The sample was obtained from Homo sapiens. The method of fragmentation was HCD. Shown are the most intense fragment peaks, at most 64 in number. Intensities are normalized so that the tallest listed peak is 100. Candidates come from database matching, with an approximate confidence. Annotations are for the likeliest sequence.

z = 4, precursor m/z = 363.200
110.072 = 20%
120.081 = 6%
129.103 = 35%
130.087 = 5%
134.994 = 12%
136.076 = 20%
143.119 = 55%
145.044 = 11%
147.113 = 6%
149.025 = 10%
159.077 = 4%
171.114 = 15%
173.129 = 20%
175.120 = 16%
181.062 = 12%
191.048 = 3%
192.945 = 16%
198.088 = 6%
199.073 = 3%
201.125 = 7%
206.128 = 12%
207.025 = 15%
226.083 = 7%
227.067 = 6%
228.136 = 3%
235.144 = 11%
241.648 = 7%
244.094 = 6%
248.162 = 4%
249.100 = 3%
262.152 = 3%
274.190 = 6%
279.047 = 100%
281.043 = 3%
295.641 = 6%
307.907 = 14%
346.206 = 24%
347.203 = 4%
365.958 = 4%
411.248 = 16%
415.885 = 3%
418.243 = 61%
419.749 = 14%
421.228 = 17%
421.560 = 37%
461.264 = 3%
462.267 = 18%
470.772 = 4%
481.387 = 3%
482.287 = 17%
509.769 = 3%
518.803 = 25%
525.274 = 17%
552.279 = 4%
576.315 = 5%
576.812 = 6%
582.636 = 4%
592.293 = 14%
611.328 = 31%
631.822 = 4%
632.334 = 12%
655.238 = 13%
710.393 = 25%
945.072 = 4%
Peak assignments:
m/z 110.072: Imm-H
m/z 143.119: a2
m/z 171.114: b2
m/z 175.120: y1
m/z 206.128: y3++
m/z 241.648: y4++
m/z 274.190: y2
m/z 346.206: y9+++
m/z 411.248: y3
m/z 419.749: y7++
m/z 461.264: y8-H2O++
m/z 482.287: y4
m/z 518.803: y9++
m/z 576.315: y10++
m/z 576.812: y10++ isotope
m/z 611.328: y5
m/z 710.393: y6
Ranked matches:
1) AVQDPTKVEAHVR, 0.90
Modifications: none | Explained intensity: 34% | Cleavages seen: 10 of 12 | Source protein: U4/U6 small nuclear ribonucleoprotein Prp3 (PRPF3, O43395) | Position in protein: 489-501 | Precursor neutral mass: 1448.771 Da